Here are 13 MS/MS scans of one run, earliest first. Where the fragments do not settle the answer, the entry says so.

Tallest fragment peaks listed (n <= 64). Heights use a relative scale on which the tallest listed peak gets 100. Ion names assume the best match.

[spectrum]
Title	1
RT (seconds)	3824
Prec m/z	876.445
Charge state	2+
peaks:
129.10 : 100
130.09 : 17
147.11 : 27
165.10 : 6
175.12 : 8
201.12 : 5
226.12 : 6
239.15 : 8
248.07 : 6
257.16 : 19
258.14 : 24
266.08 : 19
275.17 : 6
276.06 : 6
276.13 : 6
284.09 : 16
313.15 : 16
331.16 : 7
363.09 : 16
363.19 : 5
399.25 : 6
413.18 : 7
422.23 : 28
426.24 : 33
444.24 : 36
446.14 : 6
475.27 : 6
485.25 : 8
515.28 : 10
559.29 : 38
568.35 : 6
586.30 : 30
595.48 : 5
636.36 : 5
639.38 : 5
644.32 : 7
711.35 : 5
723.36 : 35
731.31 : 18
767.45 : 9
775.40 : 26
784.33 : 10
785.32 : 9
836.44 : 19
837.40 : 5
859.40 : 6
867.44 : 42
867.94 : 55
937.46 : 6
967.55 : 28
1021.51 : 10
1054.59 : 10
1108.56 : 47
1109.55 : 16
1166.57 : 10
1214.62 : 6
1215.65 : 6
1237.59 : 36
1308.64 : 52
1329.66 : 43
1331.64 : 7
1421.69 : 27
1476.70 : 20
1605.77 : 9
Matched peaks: [(147.11, "y1"), (275.17, "y2"), (422.23, "y3"), (784.33, "y6"), (568.35, "b5"), (639.38, "b6"), (767.45, "b7"), (967.55, "b9"), (1054.59, "b10"), (1214.62, "b11"), (1329.66, "b12"), (1476.70, "b13"), (129.10, "y1-H2O"), (130.09, "y1-NH3"), (257.16, "y2-H2O"), (258.14, "y2-NH3"), (426.24, "b8-NH3^2"), (475.27, "b9-H2O^2"), (867.44, "precursor-NH3^2"), (363.09, "internal SC(+57.02)D"), (867.94, "precursor-NH3^2 13C")]
Match: RLGIQAQTVSC(+57.02)DFQK as its M+1 isotope - very strong, 99%

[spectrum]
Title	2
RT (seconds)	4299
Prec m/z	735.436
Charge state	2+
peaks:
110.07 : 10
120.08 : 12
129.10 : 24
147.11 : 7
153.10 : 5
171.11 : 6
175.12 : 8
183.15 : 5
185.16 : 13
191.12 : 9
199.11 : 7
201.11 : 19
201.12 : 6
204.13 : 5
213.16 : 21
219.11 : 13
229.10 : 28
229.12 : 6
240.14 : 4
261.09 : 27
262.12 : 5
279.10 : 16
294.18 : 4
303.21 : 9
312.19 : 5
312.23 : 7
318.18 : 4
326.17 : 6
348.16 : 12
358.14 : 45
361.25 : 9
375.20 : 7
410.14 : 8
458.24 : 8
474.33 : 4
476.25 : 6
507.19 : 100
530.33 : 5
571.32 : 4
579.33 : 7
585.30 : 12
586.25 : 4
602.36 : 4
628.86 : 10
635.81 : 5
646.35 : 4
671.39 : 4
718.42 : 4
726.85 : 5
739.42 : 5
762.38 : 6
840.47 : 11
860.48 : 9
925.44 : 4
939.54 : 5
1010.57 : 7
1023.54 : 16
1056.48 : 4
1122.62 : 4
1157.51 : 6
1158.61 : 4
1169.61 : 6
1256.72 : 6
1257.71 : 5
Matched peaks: [(147.11, "y1"), (303.21, "y2"), (602.36, "y5"), (739.42, "y6"), (840.47, "y7"), (939.54, "y8"), (1010.57, "y9"), (579.33, "y10^2"), (1256.72, "y11"), (628.86, "y11^2"), (213.16, "b2"), (312.23, "b3"), (530.33, "b5"), (129.10, "y1-H2O"), (185.16, "a2"), (318.18, "internal VFA"), (110.07, "Imm-H"), (120.08, "Imm-F")]
Match: IVVFAVTHALDRK as its M+1 isotope - very strong, 99%

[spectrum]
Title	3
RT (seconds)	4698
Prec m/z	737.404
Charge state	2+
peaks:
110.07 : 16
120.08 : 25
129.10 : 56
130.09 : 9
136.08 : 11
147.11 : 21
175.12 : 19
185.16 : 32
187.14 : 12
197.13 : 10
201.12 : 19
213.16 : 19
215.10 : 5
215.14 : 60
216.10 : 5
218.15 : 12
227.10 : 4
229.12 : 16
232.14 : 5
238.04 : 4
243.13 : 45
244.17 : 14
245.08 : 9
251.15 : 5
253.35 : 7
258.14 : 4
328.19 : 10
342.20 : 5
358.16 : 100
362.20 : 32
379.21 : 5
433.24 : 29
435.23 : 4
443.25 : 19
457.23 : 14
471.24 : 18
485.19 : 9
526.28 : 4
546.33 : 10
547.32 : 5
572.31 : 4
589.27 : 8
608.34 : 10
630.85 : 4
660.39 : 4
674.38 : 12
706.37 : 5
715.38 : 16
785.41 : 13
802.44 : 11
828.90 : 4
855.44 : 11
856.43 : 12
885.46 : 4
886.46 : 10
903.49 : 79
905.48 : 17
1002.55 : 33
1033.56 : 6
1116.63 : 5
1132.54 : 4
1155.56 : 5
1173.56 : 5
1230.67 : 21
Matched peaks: [(147.11, "y1"), (362.20, "y3"), (433.24, "y4"), (546.33, "y5"), (674.38, "y6"), (802.44, "y7"), (903.49, "y8"), (1002.55, "y9"), (1230.67, "y11"), (243.13, "b2"), (358.16, "b3"), (471.24, "b4"), (129.10, "y1-H2O"), (130.09, "y1-NH3"), (258.14, "y2-NH3"), (785.41, "y7-NH3"), (886.46, "y8-NH3"), (215.14, "a2"), (443.25, "a4"), (185.16, "internal LV-CO"), (201.12, "internal VT"), (213.16, "internal LV"), (216.10, "internal SQ"), (229.12, "internal DL"), (245.08, "internal ED"), (328.19, "internal DLV"), (457.23, "internal EDLV")]
Match: LEDLVTQQLASQK as its M+1 isotope - very strong, 99%

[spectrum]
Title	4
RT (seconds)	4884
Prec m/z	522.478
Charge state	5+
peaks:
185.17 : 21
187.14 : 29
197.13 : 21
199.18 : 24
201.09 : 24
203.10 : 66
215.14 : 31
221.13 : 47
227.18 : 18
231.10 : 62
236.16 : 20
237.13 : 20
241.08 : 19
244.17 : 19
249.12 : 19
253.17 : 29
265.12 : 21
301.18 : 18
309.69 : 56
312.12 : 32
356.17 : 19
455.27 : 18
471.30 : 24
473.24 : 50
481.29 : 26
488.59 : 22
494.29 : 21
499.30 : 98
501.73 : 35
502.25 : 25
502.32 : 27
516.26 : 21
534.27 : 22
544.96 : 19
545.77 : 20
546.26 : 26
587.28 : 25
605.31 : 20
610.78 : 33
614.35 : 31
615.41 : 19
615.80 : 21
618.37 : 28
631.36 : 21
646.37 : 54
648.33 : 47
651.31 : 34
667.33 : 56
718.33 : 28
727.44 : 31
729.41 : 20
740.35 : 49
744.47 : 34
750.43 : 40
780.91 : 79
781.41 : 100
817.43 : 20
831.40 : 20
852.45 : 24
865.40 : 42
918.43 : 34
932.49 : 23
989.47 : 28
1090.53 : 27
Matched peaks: [(494.29, "y4"), (631.36, "y5"), (932.49, "y8"), (488.59, "y12^3"), (499.30, "b4"), (646.37, "b5"), (780.91, "b13^2"), (253.17, "b2-NH3"), (481.29, "b4-H2O"), (471.30, "a4"), (618.37, "a5"), (781.41, "b13^2 13C")]
Match: LRQTFQEAAPFRDLETAHYALK as its M+3 isotope - strong, 90%

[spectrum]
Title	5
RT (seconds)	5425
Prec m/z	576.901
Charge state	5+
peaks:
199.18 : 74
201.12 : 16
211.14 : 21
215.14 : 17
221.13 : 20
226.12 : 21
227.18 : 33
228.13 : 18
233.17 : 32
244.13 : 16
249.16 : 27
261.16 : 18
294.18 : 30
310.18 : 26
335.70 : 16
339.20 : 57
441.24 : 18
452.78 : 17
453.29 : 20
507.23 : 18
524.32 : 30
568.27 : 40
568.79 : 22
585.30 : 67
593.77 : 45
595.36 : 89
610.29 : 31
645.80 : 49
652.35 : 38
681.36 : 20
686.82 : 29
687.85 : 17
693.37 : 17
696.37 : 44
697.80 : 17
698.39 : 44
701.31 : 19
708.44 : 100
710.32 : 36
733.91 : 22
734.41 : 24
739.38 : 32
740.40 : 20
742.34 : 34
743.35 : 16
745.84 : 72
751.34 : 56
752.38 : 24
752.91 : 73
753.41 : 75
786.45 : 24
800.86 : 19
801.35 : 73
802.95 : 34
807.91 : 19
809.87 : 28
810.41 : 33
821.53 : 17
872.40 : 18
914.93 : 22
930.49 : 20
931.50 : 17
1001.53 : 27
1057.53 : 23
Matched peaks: [(294.18, "y2"), (221.13, "y3^2"), (652.35, "y5"), (739.38, "y6"), (810.41, "y7"), (645.80, "y12^2"), (710.32, "y13^2"), (745.84, "y14^2"), (809.87, "y15^2"), (914.93, "y17^2"), (610.29, "y17^3"), (453.29, "b5"), (524.32, "b6"), (595.36, "b7"), (708.44, "b8"), (821.53, "b9"), (701.31, "y13-H2O^2"), (800.86, "y15-H2O^2"), (801.35, "y15-NH3^2"), (452.78, "b10-H2O^2"), (786.45, "b16-H2O^2"), (339.20, "internal PIQ")]
Match: AGKPVAALITEPIQAEGGDNHASPNFFK as its M+1 isotope - very strong, 99%

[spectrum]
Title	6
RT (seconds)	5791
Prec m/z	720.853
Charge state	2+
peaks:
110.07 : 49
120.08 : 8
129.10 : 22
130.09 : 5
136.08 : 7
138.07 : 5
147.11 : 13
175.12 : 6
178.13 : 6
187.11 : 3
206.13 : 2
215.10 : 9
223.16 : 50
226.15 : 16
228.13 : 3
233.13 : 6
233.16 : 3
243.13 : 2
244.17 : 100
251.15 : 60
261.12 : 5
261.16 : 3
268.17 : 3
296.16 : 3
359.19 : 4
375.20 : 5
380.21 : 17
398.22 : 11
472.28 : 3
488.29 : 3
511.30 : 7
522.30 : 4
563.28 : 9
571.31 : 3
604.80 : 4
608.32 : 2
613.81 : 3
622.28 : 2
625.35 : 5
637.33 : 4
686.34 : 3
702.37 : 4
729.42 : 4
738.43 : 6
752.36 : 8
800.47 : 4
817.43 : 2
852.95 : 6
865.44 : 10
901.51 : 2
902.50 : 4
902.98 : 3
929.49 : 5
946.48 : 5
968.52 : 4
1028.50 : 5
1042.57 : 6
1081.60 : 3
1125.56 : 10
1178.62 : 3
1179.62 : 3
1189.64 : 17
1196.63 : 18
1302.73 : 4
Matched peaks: [(175.12, "y1"), (522.30, "y4"), (637.33, "y5"), (752.36, "y6"), (865.44, "y7"), (1028.50, "y8"), (1125.56, "y9"), (563.28, "y9^2"), (613.81, "y10^2"), (215.10, "b2"), (604.80, "y10-H2O^2"), (187.11, "a2"), (136.08, "Imm-Y")]
Match: VDTPYLDDLAYR - strong, 90%

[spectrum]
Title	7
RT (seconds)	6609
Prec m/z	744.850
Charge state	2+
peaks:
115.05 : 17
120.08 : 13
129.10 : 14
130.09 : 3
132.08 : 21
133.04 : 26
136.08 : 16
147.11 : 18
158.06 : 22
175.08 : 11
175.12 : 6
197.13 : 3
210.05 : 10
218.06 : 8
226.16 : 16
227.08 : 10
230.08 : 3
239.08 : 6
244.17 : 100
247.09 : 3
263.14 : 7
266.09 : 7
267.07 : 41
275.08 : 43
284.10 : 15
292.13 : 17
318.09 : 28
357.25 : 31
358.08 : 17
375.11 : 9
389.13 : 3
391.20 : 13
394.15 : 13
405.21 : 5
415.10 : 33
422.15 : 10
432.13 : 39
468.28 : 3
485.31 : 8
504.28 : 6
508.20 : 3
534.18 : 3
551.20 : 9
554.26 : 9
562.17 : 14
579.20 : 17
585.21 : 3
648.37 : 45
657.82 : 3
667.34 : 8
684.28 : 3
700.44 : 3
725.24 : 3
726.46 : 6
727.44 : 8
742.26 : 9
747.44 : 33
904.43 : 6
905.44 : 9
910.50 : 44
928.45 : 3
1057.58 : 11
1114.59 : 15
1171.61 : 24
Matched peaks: [(147.11, "y1"), (244.17, "y2"), (357.25, "y3"), (485.31, "y4"), (648.37, "y5"), (747.44, "y6"), (910.50, "y7"), (1057.58, "y8"), (1114.59, "y9"), (1171.61, "y10"), (158.06, "b1"), (318.09, "b2"), (375.11, "b3"), (432.13, "b4"), (579.20, "b5"), (742.26, "b6"), (129.10, "y1-H2O"), (130.09, "y1-NH3"), (226.16, "y2-H2O"), (468.28, "y4-NH3"), (358.08, "b3-NH3"), (415.10, "b4-NH3"), (562.17, "b5-NH3"), (725.24, "b6-NH3"), (551.20, "a5"), (115.05, "internal GG"), (218.06, "internal C(+57.02)G"), (263.14, "internal YV"), (275.08, "internal C(+57.02)GG"), (292.13, "internal YQ"), (391.20, "internal VYQ"), (405.21, "internal YQL"), (422.15, "internal C(+57.02)GGF"), (504.28, "internal VYQL"), (554.26, "internal YVYQ"), (120.08, "Imm-F"), (133.04, "Imm-C(cam)"), (136.08, "Imm-Y")]
Match: (+43.01)-NC(+57.02)GGFYVYQLPK - strong, 90%

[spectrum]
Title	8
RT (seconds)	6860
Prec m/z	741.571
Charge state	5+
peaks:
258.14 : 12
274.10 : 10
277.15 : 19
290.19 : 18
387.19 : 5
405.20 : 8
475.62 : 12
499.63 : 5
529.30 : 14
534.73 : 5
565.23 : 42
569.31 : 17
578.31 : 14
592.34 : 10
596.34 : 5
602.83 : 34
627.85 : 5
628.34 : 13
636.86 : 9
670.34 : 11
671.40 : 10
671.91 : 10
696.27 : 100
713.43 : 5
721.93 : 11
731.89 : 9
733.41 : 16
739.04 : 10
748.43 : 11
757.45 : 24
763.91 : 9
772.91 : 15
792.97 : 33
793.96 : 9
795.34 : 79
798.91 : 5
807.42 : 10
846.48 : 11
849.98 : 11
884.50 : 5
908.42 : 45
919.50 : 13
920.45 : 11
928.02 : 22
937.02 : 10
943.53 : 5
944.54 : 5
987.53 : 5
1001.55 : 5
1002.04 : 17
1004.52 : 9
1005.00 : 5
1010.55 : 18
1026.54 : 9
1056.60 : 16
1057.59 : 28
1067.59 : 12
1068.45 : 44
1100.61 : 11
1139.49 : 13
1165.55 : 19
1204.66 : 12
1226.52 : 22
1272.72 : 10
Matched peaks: [(405.20, "y3"), (565.23, "y4"), (696.27, "y5"), (795.34, "y6"), (908.42, "y7"), (1068.45, "y8"), (534.73, "y8^2"), (1139.49, "y9"), (1226.52, "y10"), (671.40, "b12^2"), (721.93, "b13^2"), (757.45, "b14^2"), (792.97, "b15^2"), (849.98, "b16^2"), (937.02, "b18^2"), (1010.55, "b19^2"), (258.14, "y2-H2O"), (387.19, "y3-H2O"), (884.50, "b17-H2O^2"), (928.02, "b18-H2O^2"), (1001.55, "b19-H2O^2"), (1002.04, "b19-NH3^2"), (274.10, "internal TDG"), (671.91, "b12^2 13C")]
Match: LKPAFIRPFGTITAANSSFLTDGASAC(+57.02)LVMC(+57.02)EEK as its M+1 isotope - strong, 90%

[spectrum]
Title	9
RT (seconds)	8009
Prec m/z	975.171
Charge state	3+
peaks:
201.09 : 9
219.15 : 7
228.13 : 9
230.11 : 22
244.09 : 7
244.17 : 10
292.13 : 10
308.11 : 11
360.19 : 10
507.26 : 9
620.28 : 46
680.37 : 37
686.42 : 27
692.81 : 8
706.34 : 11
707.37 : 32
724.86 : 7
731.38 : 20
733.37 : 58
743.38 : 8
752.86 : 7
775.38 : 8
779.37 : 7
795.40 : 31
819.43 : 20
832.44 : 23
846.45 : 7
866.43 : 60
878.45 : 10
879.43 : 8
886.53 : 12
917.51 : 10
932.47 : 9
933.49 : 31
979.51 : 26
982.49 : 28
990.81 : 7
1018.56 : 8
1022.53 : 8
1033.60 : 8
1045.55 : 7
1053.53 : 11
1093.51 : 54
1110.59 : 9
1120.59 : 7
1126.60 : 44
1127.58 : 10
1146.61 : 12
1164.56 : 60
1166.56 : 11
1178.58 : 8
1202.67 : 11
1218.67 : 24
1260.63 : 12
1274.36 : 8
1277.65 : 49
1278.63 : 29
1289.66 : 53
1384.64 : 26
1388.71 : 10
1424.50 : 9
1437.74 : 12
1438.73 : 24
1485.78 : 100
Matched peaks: [(680.37, "y6"), (795.40, "y7"), (866.43, "y8"), (979.51, "y9"), (1126.60, "y10"), (1289.66, "y11"), (1388.71, "y12"), (1485.78, "y13"), (743.38, "y13^2"), (707.37, "b6"), (917.51, "b8"), (1018.56, "b9"), (1146.61, "b10"), (1437.74, "b12"), (360.19, "internal PVY"), (507.26, "internal PVYF")]
Match: TSVQKYPITQYQPVYFIADSFLSAR as its M+1 isotope - strong, 90% or TSVQKYPITQYQ(+0.98)PVYFIADSFLSAR - very weak, 5%
Deamidation and a 13C precursor both add about 1 Da.

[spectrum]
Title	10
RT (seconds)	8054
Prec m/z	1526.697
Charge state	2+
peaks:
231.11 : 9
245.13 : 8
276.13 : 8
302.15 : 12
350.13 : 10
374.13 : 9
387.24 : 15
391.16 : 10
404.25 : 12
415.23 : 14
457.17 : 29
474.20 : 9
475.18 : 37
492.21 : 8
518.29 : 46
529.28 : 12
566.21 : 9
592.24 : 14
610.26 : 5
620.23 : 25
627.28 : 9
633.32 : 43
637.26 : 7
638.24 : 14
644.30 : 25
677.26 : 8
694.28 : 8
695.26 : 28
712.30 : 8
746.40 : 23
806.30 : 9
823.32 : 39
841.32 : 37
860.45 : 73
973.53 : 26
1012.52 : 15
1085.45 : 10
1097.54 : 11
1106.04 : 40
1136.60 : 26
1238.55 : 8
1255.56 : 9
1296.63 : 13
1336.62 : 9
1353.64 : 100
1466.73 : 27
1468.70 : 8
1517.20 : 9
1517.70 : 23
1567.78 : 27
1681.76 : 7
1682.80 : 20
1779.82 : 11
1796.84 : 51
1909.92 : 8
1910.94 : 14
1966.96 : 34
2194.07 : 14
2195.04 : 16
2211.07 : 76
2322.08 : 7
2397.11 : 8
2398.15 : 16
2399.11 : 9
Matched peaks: [(404.25, "y4"), (518.29, "y5"), (633.32, "y6"), (746.40, "y7"), (860.45, "y8"), (973.53, "y9"), (1136.60, "y10"), (1296.63, "y11"), (1353.64, "y12"), (1466.73, "y13"), (1567.78, "y14"), (1682.80, "y15"), (1796.84, "y16"), (1909.92, "y17"), (1966.96, "y18"), (2211.07, "y20"), (1106.04, "y20^2"), (2397.11, "y22"), (276.13, "b2"), (391.16, "b3"), (492.21, "b4"), (712.30, "b6"), (841.32, "b7"), (1085.45, "b9"), (1255.56, "b11"), (1336.62, "y12-NH3"), (1779.82, "y16-NH3"), (2194.07, "y20-NH3"), (1097.54, "y20-NH3^2"), (2322.08, "y21-H2O"), (374.13, "b3-NH3"), (474.20, "b4-H2O"), (475.18, "b4-NH3"), (637.26, "b5-H2O"), (638.24, "b5-NH3"), (694.28, "b6-H2O"), (695.26, "b6-NH3"), (823.32, "b7-H2O"), (1238.55, "b11-NH3"), (1517.20, "precursor-H2O^2"), (1517.70, "precursor-NH3^2"), (245.13, "internal PF"), (302.15, "internal PFG"), (350.13, "internal YGE"), (415.23, "internal PFGI"), (529.28, "internal PFGIN"), (644.30, "internal PFGIND")]
Match: QFDTYGEPFGINDTIGC(+57.02)YINLDNGTVK as its M+1 isotope - very strong, 99%

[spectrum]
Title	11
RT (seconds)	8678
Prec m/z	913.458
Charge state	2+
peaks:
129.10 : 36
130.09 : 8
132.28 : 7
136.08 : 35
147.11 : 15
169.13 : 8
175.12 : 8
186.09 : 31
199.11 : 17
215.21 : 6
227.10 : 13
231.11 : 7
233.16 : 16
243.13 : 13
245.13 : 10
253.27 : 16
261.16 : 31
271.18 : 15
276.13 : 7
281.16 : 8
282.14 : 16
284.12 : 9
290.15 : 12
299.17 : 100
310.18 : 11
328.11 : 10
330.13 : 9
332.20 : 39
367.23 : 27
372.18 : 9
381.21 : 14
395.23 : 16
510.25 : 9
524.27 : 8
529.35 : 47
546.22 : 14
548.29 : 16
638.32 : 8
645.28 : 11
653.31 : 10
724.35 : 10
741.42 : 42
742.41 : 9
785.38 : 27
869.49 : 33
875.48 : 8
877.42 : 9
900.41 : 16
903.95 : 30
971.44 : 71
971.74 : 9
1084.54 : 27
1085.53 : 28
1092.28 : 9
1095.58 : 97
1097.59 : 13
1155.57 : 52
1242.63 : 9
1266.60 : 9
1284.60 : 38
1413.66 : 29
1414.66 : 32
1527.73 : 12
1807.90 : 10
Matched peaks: [(147.11, "y1"), (310.18, "y2"), (381.21, "y3"), (510.25, "y4"), (638.32, "y5"), (785.38, "y6"), (900.41, "y7"), (971.44, "y8"), (1084.54, "y9"), (1155.57, "y10"), (1284.60, "y11"), (1413.66, "y12"), (186.09, "b2"), (299.17, "b3"), (129.10, "y1-H2O"), (130.09, "y1-NH3"), (1266.60, "y11-H2O"), (281.16, "b3-H2O"), (282.14, "b3-NH3"), (395.23, "b4-NH3"), (524.27, "b5-NH3"), (653.31, "b6-NH3"), (724.35, "b7-NH3"), (271.18, "a3"), (903.95, "precursor-H2O^2"), (243.13, "internal LE"), (276.13, "internal FQ"), (330.13, "internal EEA"), (372.18, "internal LEE"), (136.08, "Imm-Y"), (1414.66, "y12 13C")]
Match: QGLLEEALADFQEAYK as its M+1 isotope - very strong, 99%

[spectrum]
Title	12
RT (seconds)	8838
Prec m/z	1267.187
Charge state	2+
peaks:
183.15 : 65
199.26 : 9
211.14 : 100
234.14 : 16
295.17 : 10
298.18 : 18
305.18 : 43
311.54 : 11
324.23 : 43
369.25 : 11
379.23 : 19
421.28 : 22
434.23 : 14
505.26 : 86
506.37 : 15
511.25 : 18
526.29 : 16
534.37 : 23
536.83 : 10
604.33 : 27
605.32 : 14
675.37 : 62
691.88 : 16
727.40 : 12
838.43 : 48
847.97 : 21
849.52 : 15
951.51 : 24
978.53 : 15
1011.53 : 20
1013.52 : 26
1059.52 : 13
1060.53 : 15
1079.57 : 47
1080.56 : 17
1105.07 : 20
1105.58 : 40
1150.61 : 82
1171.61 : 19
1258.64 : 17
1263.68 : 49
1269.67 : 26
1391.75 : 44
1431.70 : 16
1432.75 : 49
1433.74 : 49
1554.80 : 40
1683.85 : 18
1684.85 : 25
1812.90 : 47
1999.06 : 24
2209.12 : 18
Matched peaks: [(234.14, "y2"), (305.18, "y3"), (434.23, "y4"), (505.26, "y5"), (604.33, "y6"), (675.37, "y7"), (838.43, "y8"), (951.51, "y9"), (1079.57, "y10"), (1150.61, "y11"), (1263.68, "y12"), (1391.75, "y13"), (1554.80, "y14"), (1683.85, "y15"), (1812.90, "y16"), (2209.12, "y20"), (1105.07, "y20^2"), (211.14, "b2"), (324.23, "b3"), (421.28, "b4"), (534.37, "b5"), (849.52, "b8"), (978.53, "b9"), (1269.67, "b11"), (183.15, "a2"), (506.37, "a5"), (298.18, "internal PIS"), (526.29, "internal PISVE"), (1105.58, "y20^2 13C"), (1684.85, "y15 13C")]
Match: IPLPISVEEYQIAQLYAVAEASK as its M+1 isotope - very strong, 99%

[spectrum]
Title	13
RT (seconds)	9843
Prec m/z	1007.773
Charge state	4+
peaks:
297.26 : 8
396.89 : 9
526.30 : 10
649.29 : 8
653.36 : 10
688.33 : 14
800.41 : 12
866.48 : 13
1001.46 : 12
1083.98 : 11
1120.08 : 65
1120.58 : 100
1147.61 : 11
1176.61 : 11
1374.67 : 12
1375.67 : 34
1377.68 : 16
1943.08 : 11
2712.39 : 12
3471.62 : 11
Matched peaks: [(526.30, "y4"), (1120.08, "y20^2"), (1176.61, "y21^2"), (653.36, "b5"), (1120.58, "y20^2 13C")]
Match: LKTFYEYATELESVLPQLLHALC(+57.02)AGPDTPIEHLEK as its M+2 isotope - weak, 60%

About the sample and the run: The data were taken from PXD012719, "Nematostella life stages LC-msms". The analysed material came from Nematostella vectensis. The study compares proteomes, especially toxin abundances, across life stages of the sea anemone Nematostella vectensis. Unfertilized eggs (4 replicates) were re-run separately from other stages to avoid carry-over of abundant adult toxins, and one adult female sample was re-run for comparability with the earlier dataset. The peptides result from digestion with trypsin. Tandem mass spectra were obtained on Q Exactive by means of HCD fragmentation.